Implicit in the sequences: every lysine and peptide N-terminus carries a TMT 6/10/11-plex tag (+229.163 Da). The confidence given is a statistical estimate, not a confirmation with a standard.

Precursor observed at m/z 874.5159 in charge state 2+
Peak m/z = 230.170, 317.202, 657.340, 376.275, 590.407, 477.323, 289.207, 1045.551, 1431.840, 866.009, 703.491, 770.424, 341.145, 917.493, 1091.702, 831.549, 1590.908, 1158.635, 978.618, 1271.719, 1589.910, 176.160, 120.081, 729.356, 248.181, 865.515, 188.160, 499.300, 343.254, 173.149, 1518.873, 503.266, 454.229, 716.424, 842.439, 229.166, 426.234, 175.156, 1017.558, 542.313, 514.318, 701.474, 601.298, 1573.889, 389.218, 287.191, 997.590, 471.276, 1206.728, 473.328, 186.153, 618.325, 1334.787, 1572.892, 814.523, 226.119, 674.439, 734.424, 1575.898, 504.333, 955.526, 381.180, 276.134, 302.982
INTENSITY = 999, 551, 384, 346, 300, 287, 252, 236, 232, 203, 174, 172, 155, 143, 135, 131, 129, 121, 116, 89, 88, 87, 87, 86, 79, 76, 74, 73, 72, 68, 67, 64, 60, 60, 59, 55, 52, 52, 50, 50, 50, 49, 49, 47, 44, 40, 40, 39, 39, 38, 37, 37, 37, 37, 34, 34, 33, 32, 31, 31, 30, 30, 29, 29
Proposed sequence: SPGADLFQILTK (near certain)
Modifications: only the fixed ones | Elemental formula: C75[13C]8H136N16[15N]2O22 | Theoretical neutral mass: 1747.0286 Da | Error: -6.5 ppm | Share of listed intensity explained: 78% | Cleavages seen: 11 of 11 | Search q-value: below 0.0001
Interpreted peaks:
ion	m/z
y(1) +K	376.275
y(2) +T	477.323
y(3) +L	590.407
y(4) +I	703.491
y(5) +Q	831.549
y(6) +F	978.618
y(7) +L	1091.702
y(8) +D	1206.728
y(10) +GA	1334.787
y(11) +P	1431.840
y(11)^2+	716.424
b(1) +S	317.202
b(3) +PG	471.276
b(4) +A	542.313
b(5) +D	657.340
b(6) +L	770.424
b(7) +F	917.493
b(8) +Q	1045.551
b(9) +I	1158.635
b(10) +L	1271.719
y(5)-NH3	814.523
a(1)	289.207
a(4)	514.318
a(8)	1017.558
p-H2O^2+	865.515
p-NH3^2+	866.009
PGA internal	226.119
FQ internal	276.134
PGAD internal	341.145
LFQ internal	389.218
PGADL internal	454.229
PGADLF internal	601.298
immonium F	120.081
cleaved tag	230.170

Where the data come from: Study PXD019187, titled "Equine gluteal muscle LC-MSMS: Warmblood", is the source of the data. Sample from Equus caballus. Conditions of this sample: strain: Warmblood; material: gluteus medius muscle; mixed groups: myofibrillar myopathy and control horses in one TMT10 set; extract: RIPA buffer protein extract, tryptic peptides. The peptides come from proteins digested with trypsin. Recorded on Q Exactive HF.